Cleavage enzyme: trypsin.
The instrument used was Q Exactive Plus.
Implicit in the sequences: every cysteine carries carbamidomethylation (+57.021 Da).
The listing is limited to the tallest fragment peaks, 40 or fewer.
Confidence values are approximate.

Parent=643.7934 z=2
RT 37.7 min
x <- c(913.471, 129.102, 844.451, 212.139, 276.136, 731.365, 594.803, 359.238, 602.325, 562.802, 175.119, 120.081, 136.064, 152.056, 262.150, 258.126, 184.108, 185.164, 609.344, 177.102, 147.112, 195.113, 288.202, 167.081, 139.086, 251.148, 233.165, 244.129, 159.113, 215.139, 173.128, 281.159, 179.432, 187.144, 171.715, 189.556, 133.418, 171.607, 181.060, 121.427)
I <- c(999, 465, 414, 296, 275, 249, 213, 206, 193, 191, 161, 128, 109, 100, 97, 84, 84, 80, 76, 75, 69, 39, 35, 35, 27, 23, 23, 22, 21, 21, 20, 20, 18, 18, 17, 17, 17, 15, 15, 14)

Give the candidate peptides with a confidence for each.
1. M(ox)KS(ph)LEQDALR, 99%

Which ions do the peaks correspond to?
y1+	175.119
y2+	288.202
y3+	359.238
y5+	602.325
y6+	731.365
y7+	844.451
b2+	276.136
y8-H3PO4+	913.471
b2-CH4SO+	212.139
b2-H2O+	258.126
prec-H3PO4++	594.803

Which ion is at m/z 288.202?
It is y2+ at m/z 288.202: the last 2 residues (LR), charge 1+.